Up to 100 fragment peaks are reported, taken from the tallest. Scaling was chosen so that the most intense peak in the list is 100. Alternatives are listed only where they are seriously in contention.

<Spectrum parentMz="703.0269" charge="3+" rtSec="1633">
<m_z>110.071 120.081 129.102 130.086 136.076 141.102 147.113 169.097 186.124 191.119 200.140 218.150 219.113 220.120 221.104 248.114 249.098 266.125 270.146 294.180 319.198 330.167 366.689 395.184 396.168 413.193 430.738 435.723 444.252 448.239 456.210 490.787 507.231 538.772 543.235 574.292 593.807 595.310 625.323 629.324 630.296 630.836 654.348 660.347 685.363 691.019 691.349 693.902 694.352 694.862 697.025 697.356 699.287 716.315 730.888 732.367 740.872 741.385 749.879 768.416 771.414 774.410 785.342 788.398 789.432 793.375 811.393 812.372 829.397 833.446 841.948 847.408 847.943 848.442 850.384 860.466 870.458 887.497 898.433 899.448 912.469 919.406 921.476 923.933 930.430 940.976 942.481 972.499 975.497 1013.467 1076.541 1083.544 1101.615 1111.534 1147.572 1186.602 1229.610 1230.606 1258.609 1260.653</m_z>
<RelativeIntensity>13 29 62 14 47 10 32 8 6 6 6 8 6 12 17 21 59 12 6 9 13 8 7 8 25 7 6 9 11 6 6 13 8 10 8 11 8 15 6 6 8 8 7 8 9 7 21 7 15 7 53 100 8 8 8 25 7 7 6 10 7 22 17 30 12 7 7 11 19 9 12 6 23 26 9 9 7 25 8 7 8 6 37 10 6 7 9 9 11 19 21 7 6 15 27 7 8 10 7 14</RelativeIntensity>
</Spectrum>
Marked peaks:
mz,ion
147.113,y1
218.150,y2
319.198,y3
448.239,y4
595.310,y5
732.367,y6
366.689,y6++
860.466,y7
430.738,y7++
975.497,y8
1076.541,y9
538.772,y9++
1147.572,y10
574.292,y10++
1260.653,y11
630.836,y11++
730.888,y13++
774.410,y14++
847.943,y15++
921.476,y16++
266.125,b2
413.193,b3
847.408,b7
129.102,y1-H2O
130.086,y1-NH3
200.140,y2-H2O
912.469,y16-H2O++
248.114,b2-H2O
249.098,b2-NH3
395.184,b3-H2O
396.168,b3-NH3
543.235,b4-NH3
716.315,b6-H2O
829.397,b7-H2O
942.481,b8-H2O
1229.610,b11-H2O
697.025,parent-H2O+++
697.356,parent-NH3+++
110.071,imm(H)
120.081,imm(F)
848.442,y15++ isotope
1230.606,b11-H2O isotope
Interpretation: QHFFSSILATDKHFETAK
Confidence: very strong
Modified residues: none
Precursor error: +2.6 ppm
Intensity explained: 58%
Backbone bonds with an ion: 15 of 17
Source protein: Membrane protein insertase YidC (yidC, F0RH16)
Species: Cellulophaga lytica
Residues the ladder does not order: Q1-H2, S6-I7

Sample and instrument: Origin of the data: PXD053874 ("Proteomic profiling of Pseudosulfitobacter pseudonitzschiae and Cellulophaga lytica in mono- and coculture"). Species listed for the study: Cellulophaga lytica and Pseudosulfitobacter pseudonitzschiae. Sample details: material: cells from agar colonies; medium: RMAR agar (1.2% agar). Protein cleavage by trypsin. Instrument used: Orbitrap Exploris 480. Fragmentation used: HCD.